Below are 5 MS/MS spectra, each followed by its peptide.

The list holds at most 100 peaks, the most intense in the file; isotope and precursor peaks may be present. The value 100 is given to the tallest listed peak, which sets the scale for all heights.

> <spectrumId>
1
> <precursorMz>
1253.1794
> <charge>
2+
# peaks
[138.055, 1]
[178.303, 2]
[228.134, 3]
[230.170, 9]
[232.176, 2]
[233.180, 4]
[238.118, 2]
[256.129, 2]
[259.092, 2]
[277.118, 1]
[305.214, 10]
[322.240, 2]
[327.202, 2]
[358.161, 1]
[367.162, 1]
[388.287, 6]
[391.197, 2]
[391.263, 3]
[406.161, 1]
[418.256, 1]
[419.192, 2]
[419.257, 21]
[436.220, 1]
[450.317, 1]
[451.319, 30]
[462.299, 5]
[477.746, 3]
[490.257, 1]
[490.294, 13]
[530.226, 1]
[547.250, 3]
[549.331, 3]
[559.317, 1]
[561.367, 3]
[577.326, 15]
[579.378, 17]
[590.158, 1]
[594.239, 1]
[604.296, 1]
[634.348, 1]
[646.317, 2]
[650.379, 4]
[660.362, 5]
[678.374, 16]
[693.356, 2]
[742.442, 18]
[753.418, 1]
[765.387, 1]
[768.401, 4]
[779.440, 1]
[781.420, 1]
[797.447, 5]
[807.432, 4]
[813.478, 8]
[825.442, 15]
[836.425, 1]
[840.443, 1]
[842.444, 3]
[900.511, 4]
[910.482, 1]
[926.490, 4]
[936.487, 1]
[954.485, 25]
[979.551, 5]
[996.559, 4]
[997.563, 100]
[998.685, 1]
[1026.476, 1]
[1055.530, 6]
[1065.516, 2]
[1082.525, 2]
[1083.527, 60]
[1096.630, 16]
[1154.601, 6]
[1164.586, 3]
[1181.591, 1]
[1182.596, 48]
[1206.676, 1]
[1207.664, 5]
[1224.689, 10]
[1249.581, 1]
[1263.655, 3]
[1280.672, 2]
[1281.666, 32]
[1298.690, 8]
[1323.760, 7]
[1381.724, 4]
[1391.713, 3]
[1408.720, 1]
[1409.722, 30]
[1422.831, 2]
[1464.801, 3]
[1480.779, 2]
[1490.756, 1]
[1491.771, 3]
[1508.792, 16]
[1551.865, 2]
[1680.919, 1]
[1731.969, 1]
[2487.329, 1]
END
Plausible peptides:
  (+304.21)-NASTFEEVVQVPSAYQK(+304.21) (99%)
Molecular formula: C100[13C]14H179N23[15N]4O35
Theoretical neutral mass: 2504.3408 Da
Intensity explained: 87%
Source protein: Src substrate cortactin (Cttn, Q60598)
Organism: Mus musculus
Identified fragments: 228.134: VQ internal | 238.118: PSA-H2O internal | 256.129: PSA internal | 259.092: EE internal | 277.118: FE internal | 305.214: whole tag | 327.202: VVQ internal | 358.161: EEV internal | 391.263: a1+ | 406.161: FEE internal | 419.192: PSAY internal | 419.257: b1+ | 451.319: y1+ | 462.299: a2+ | 490.294: b2+ | 547.250: PSAYQ internal | 549.331: a3+ | 559.317: b3-H2O+ | 561.367: y2-H2O+ | 577.326: b3+ | 579.378: y2+ | 650.379: a4+ | 660.362: b4-H2O+ | 678.374: b4+ | 742.442: y3+ | 797.447: a5+ | 807.432: b5-H2O+ | 813.478: y4+ | 825.442: b5+ | 900.511: y5+ | 926.490: a6+ | 954.485: b6+ | 979.551: y6-H2O+ | 997.563: y6+ | 1055.530: a7+ | 1065.516: b7-H2O+ | 1083.527: b7+ | 1096.630: y7+ | 1154.601: a8+ | 1164.586: b8-H2O+ | 1182.596: b8+ | 1206.676: y8-H2O+ | 1207.664: y8-NH3+ | 1224.689: y8+ | 1263.655: b9-H2O+ | 1281.666: b9+ | 1323.760: y9+ | 1381.724: a10+ | 1391.713: b10-H2O+ | 1409.722: b10+ | 1422.831: y10+ | 1491.771: b11-NH3+ | 1508.792: b11+ | 1551.865: y11+ | 1680.919: y12+

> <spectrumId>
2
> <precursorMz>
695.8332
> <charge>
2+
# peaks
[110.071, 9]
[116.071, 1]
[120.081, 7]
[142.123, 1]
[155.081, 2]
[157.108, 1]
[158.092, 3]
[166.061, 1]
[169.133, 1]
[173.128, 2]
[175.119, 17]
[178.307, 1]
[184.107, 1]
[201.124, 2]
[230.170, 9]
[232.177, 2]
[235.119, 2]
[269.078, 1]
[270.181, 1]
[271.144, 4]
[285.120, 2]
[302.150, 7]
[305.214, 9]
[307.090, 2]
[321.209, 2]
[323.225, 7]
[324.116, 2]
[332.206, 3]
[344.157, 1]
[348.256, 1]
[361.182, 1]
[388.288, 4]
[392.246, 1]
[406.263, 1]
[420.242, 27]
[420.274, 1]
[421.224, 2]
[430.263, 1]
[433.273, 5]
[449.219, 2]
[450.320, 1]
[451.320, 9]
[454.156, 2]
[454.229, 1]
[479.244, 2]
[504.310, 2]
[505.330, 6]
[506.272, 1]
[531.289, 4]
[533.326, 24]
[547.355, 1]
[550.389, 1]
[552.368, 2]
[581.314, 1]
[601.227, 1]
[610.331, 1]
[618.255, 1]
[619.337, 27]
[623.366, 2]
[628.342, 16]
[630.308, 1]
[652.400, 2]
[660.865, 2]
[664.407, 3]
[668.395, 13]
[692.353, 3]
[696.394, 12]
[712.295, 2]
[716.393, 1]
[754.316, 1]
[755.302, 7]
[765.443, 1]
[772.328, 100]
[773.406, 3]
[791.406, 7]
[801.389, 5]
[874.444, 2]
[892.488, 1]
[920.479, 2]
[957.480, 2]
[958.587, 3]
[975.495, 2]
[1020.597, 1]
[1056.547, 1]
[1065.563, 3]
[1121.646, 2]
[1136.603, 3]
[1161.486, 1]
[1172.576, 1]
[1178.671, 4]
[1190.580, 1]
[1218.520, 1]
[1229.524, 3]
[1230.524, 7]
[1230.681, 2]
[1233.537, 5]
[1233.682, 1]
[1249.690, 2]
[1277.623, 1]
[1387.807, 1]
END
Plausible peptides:
  [+304.2071]-QADPGFFC[+45.9877]R (90%)
Source protein: Phosphomevalonate kinase (Pmvk, Q9D1G2)
Organism: Mus musculus
Identified fragments: 120.081: imm(F) | 155.081: PG internal | 157.108: y1-H2O+ | 158.092: y1-NH3+ | 175.119: y1+ | 302.150: PGF internal | 305.214: whole tag | 307.090: y2-NH3+ | 324.116: y2+ | 433.273: b1+ | 449.219: PGFF internal | 454.156: y3-NH3+ | 504.310: b2+ | 601.227: y4-NH3+ | 618.255: y4+ | 619.337: b3+ | 716.393: b4+ | 755.302: y6-NH3+ | 772.328: y6+ | 773.406: b5+ | 892.488: a6+ | 920.479: b6+

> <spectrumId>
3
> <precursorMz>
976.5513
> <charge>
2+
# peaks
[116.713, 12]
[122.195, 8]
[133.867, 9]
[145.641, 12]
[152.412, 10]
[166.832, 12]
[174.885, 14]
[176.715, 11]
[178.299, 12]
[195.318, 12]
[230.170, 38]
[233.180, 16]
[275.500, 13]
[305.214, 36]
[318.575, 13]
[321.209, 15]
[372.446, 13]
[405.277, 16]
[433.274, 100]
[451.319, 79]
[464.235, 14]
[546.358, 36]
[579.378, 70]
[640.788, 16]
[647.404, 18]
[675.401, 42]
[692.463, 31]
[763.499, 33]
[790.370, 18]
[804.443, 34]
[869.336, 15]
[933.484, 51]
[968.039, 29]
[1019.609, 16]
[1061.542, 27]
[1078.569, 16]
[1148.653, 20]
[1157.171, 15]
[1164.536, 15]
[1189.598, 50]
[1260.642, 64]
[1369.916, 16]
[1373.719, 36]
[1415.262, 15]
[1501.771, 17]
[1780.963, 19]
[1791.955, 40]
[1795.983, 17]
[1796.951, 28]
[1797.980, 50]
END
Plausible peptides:
  (+304.21)-QLEEEQQALQK(+304.21) (99%)
Molecular formula: C72[13C]14H144N18[15N]4O28
Theoretical neutral mass: 1951.0872 Da
Intensity explained: 61%
Source protein: Tropomyosin beta chain (Tpm2, P58774)
Organism: Mus musculus
Identified fragments: 305.214: whole tag | 405.277: a1+ | 433.274: b1+ | 451.319: y1+ | 546.358: b2+ | 579.378: y2+ | 647.404: a3+ | 675.401: b3+ | 692.463: y3+ | 763.499: y4+ | 804.443: b4+ | 933.484: b5+ | 968.039: p-NH3++ | 1019.609: y6+ | 1061.542: b6+ | 1148.653: y7+ | 1189.598: b7+ | 1260.642: b8+ | 1373.719: b9+ | 1501.771: b10+

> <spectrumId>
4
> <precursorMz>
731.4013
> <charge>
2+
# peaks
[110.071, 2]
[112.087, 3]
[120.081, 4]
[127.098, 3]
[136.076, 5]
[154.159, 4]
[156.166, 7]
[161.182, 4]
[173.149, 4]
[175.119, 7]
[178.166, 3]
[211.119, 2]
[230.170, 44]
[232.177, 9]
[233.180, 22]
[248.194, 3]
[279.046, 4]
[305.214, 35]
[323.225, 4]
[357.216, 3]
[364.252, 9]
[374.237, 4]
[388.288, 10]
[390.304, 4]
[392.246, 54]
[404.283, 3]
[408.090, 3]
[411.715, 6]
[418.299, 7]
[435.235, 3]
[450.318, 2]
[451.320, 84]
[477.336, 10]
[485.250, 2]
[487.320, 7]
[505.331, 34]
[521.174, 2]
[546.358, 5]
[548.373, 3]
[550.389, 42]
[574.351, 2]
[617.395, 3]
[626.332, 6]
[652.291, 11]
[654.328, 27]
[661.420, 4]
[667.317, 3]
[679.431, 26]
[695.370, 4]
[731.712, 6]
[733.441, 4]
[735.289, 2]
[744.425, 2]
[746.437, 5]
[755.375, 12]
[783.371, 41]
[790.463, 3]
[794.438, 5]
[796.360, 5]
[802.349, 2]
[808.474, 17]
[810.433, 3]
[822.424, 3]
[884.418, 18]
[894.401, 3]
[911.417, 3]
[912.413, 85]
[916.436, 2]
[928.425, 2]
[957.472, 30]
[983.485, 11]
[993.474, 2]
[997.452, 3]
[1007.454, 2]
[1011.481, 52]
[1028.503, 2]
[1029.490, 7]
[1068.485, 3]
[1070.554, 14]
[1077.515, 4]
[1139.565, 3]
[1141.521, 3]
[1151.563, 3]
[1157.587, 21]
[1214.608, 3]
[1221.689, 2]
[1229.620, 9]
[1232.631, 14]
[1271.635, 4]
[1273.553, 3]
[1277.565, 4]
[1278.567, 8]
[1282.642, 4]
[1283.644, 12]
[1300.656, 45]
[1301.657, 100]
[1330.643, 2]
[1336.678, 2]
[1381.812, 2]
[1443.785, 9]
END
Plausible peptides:
  [+304.2071]-SLC[+45.9877]EEVK[+304.2071] (90%)
Source protein: Desmoplakin (Dsp, E9Q557)
Organism: Mus musculus
Identified fragments: 279.046: C[+45.9877]E internal | 305.214: whole tag | 364.252: a1+ | 392.246: b1+ | 408.090: C[+45.9877]EE internal | 451.320: y1+ | 477.336: a2+ | 487.320: b2-H2O+ | 505.331: b2+ | 521.174: LC[+45.9877]EE internal | 550.389: y2+ | 626.332: a3+ | 654.328: b3+ | 661.420: y3-H2O+ | 679.431: y3+ | 755.375: a4+ | 783.371: b4+ | 790.463: y4-H2O+ | 808.474: y4+ | 884.418: a5+ | 894.401: b5-H2O+ | 912.413: b5+ | 957.472: y5+ | 983.485: a6+ | 993.474: b6-H2O+ | 1011.481: b6+ | 1070.554: y6+

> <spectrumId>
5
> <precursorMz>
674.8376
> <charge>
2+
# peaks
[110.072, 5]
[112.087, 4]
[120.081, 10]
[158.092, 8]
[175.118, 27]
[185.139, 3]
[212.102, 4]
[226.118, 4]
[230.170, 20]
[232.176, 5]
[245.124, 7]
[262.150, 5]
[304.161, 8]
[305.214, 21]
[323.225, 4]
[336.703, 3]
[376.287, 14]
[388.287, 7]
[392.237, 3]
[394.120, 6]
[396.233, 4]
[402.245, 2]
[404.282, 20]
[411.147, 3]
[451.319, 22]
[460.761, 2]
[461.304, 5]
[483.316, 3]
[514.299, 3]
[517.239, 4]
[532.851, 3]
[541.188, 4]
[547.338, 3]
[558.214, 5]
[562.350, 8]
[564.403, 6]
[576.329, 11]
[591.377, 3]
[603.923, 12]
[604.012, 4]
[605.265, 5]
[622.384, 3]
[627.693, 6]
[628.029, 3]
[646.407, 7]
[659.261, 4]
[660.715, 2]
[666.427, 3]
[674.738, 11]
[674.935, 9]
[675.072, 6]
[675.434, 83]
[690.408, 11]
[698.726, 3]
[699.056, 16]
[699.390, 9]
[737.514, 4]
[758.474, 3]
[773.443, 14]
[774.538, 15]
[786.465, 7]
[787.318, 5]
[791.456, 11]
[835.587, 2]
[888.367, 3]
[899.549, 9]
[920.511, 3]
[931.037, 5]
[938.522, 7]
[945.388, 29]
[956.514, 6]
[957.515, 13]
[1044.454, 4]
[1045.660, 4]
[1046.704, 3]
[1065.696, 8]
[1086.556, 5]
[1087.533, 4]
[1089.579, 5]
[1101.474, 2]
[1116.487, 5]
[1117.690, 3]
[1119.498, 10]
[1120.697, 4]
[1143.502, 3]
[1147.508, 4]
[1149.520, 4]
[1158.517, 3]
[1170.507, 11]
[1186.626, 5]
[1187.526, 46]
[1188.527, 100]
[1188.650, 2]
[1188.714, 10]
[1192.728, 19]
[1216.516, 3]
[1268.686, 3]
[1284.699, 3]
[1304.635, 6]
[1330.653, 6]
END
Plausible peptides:
  [+304.2071]-VGTQTFC[+45.9877]SR (90%)
Source protein: Extended synaptotagmin-1 (Esyt1, Q3U7R1)
Organism: Mus musculus
Identified fragments: 112.087: imm(R-NH3) | 120.081: imm(F) | 158.092: y1-NH3+ | 175.118: y1+ | 245.124: y2-NH3+ | 262.150: y2+ | 305.214: whole tag | 376.287: a1+ | 394.120: y3-NH3+ | 404.282: b1+ | 411.147: y3+ | 461.304: b2+ | 541.188: y4-NH3+ | 558.214: y4+ | 562.350: b3+ | 659.261: y5+ | 690.408: b4+ | 773.443: b5-H2O+ | 787.318: y6+ | 791.456: b5+ | 888.367: y7+ | 920.511: b6-H2O+ | 938.522: b6+ | 945.388: y8+

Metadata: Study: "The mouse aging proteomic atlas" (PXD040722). Material from Mus musculus was analysed. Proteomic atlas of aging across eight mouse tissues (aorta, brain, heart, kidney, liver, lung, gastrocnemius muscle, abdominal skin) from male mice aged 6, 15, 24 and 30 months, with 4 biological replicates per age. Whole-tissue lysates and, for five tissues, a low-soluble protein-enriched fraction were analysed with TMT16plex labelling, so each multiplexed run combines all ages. The digesting enzyme was trypsin. MS instrument: Orbitrap Fusion Lumos.